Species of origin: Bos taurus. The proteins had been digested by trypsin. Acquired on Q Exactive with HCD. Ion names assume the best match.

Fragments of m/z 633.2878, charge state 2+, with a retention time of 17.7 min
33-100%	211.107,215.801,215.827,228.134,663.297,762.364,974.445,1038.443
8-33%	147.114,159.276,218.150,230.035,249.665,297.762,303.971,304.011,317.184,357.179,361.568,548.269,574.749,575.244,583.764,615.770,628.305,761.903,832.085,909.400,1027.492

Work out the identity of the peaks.
147.11 y1 +K, 218.15 y2 +A, 548.27 y5 +SNE, 663.30 y6 +D, 762.36 y7 +V, 909.40 y8 +M(+15.99), 1038.44 y9 +E, 228.13 b2 +VQ, 357.18 b3 +E, 974.45 y9-CH4SO, 574.75 y10-H2O 2+, 575.24 y10-NH3 2+, 211.11 b2-NH3

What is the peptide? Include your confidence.
  VQEM(+15.99)VDSNEAK - confident, 99%

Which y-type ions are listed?
y1, y2, y5, y6, y7, y8 and y9.

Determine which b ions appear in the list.
b2 and b3.